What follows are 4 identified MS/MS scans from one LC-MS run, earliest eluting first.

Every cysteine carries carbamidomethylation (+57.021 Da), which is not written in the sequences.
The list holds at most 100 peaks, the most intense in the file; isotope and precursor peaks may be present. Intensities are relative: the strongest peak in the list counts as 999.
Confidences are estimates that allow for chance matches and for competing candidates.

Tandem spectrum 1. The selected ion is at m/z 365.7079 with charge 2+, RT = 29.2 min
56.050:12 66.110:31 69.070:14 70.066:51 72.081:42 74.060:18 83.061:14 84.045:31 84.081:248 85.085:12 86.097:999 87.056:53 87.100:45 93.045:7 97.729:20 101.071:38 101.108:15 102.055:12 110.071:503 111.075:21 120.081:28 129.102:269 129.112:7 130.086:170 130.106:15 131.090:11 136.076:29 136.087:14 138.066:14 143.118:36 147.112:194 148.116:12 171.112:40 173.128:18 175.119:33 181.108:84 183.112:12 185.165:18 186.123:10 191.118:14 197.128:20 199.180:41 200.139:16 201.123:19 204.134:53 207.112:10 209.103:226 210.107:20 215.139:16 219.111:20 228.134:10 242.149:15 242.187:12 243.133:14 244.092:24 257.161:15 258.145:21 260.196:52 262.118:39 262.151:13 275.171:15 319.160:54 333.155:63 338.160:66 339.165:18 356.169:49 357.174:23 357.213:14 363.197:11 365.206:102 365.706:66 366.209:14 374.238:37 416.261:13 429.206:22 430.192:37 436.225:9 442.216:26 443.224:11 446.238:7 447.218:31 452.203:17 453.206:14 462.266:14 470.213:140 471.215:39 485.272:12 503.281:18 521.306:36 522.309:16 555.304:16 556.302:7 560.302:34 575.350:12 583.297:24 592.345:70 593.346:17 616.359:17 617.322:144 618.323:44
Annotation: {"84.045": "Q-NH3 immonium", "84.081": "K-NH3 immonium", "85.085": "K-NH3 immonium isotope", "86.097": "L/I immonium", "87.100": "L/I immonium isotope", "101.071": "Q immonium", "101.108": "K immonium", "129.102": "y1-H2O", "130.086": "y1-NH3", "130.106": "y1-H2O isotope", "131.090": "y1-NH3 isotope", "143.118": "a2", "147.112": "y1", "148.116": "y1 isotope", "171.112": "b2", "186.123": "y2-H2O", "204.134": "y2", "319.160": "y3", "357.174": "int. LQD", "365.706": "p^2", "366.209": "p^2 isotope", "429.206": "y4-H2O", "430.192": "y4-NH3", "447.218": "y4", "560.302": "y5", "617.322": "y6", "618.323": "y6 isotope"}
Proposed peptides:
- LGLQDGK [0.99]
Theoretical neutral mass: 729.4021 Da
Organism: Mus musculus

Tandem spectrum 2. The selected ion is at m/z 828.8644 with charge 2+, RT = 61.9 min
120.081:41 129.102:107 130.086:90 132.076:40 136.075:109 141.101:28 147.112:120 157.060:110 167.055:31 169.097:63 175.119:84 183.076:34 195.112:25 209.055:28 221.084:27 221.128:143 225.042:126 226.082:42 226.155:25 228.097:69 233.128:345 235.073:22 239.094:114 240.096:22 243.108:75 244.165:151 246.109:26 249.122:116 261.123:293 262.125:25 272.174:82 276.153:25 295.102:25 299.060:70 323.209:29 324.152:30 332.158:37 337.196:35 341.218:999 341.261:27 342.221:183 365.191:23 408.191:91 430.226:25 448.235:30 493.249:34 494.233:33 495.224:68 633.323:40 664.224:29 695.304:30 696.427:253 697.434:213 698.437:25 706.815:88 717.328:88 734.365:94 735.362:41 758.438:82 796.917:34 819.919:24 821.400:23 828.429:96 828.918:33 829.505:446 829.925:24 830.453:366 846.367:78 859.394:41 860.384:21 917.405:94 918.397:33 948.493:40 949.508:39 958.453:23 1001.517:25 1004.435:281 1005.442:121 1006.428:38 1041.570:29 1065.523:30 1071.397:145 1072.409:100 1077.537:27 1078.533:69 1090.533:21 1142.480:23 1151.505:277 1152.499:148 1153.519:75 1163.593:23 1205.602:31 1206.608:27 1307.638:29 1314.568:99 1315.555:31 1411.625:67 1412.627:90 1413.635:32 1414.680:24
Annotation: {"120.081": "F immonium", "129.102": "y1-H2O", "130.086": "y1-NH3", "136.075": "Y immonium", "147.112": "y1", "157.060": "b2-H2O", "226.155": "y2-H2O", "228.097": "b3-H2O", "244.165": "y2", "246.109": "b3", "323.209": "y3-H2O", "332.158": "int. APY", "341.218": "y3", "342.221": "y3 isotope", "408.191": "int. PYF", "495.224": "int. PYFS", "695.304": "int. PYFSAE", "717.328": "y6", "846.367": "y7", "917.405": "y8", "1004.435": "y9", "1005.442": "y9 isotope", "1151.505": "y10", "1152.499": "y10 isotope", "1314.568": "y11", "1411.625": "y12", "1412.627": "y12 isotope", "1413.635": "y12 2nd isotope"}
Proposed peptides:
- SSAPYFSAECTDPPK [0.99]
Theoretical neutral mass: 1655.7137 Da
Organism: Mus musculus

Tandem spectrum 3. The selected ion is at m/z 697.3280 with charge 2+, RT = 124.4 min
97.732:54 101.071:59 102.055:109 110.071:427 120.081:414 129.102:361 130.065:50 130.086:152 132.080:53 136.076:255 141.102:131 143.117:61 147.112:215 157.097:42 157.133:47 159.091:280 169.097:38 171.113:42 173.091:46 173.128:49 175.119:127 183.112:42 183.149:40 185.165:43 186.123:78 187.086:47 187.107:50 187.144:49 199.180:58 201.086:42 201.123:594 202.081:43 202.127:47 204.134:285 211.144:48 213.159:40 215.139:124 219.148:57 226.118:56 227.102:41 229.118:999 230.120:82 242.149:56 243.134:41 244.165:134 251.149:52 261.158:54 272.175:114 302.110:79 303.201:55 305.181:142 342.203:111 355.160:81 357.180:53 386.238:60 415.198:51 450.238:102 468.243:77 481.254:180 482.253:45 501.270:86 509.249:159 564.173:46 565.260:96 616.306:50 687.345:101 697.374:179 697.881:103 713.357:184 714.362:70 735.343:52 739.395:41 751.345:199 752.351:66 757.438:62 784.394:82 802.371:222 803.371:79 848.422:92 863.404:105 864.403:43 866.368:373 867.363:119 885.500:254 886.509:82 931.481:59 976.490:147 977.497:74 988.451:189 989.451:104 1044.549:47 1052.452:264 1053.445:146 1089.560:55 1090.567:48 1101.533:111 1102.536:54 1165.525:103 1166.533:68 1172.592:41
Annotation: {"102.055": "E immonium", "129.102": "y1-H2O", "130.086": "y1-NH3", "147.112": "y1", "159.091": "W immonium", "186.123": "y2-H2O", "187.107": "y2-NH3", "201.123": "a2", "202.127": "a2 isotope", "204.134": "y2", "229.118": "b2", "230.120": "b2 isotope", "303.201": "y3", "342.203": "b3", "386.238": "y4-CH4SO", "415.198": "int. LWD", "450.238": "y4", "564.173": "int. DWDM[+15.9949]", "565.260": "y5", "687.345": "y6-CH4SO", "751.345": "y6", "752.351": "y6 isotope", "802.371": "y7-CH4SO", "803.371": "y7-CH4SO isotope", "866.368": "y7", "988.451": "y8-CH4SO", "989.451": "y8-CH4SO isotope", "1052.452": "y8", "1101.533": "y9-CH4SO", "1102.536": "y9-CH4SO isotope", "1165.525": "y9", "1166.533": "y9 isotope"}
Proposed peptides:
- VELWDWDM[+15.9949]VGK [0.99]
Theoretical neutral mass: 1392.6384 Da
Organism: Mus musculus

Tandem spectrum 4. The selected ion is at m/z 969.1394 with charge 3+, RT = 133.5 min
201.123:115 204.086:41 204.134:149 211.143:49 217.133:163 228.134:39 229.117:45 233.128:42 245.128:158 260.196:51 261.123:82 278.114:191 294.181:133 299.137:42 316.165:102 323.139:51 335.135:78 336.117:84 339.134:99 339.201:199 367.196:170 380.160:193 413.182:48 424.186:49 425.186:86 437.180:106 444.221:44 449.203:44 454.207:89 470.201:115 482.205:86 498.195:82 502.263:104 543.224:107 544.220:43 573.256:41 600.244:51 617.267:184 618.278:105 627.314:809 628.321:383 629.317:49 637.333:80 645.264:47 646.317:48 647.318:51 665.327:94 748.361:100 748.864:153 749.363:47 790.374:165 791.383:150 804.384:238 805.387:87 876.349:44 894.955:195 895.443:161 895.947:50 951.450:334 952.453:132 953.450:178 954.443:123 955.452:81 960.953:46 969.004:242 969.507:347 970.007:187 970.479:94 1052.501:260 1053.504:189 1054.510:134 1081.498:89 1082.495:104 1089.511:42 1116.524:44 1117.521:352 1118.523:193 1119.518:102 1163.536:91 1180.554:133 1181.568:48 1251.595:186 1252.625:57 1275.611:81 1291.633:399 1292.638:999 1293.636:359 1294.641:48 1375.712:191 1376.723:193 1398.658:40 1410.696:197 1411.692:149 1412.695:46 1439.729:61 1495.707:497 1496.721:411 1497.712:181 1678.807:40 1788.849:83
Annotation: {"201.123": "a2", "229.117": "b2", "294.181": "int. PPV", "316.165": "int. PFA", "444.221": "int. PFAQ", "543.224": "b5-H2O", "646.317": "y5", "647.318": "b12-H2O^2", "748.361": "y13^2", "748.864": "y13^2 isotope", "749.363": "y13^2 2nd isotope", "804.384": "y7", "805.387": "y7 isotope", "876.349": "b8", "894.955": "y16^2", "951.450": "y8", "952.453": "y8 isotope", "1052.501": "y9", "1053.504": "y9 isotope", "1054.510": "y9 2nd isotope", "1117.521": "b10", "1118.523": "b10 isotope", "1119.518": "b10 2nd isotope", "1163.536": "y10-NH3", "1180.554": "y10", "1181.568": "y10 isotope", "1251.595": "y11", "1398.658": "y12", "1410.696": "b13", "1411.692": "b13 isotope", "1412.695": "b13 2nd isotope", "1495.707": "y13", "1496.721": "y13 isotope"}
Proposed peptides:
- DLQGM[+15.9949]EGEKLPPVPFAQTFGTNLEDR [0.90]
Theoretical neutral mass: 2904.3964 Da
Organism: Mus musculus

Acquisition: Organism: Mus musculus. Sample details: material: whole brain; genotype: wild type (Grb2 fl/fl control). Proteins were digested with trypsin. Acquired on Q Exactive Plus with HCD.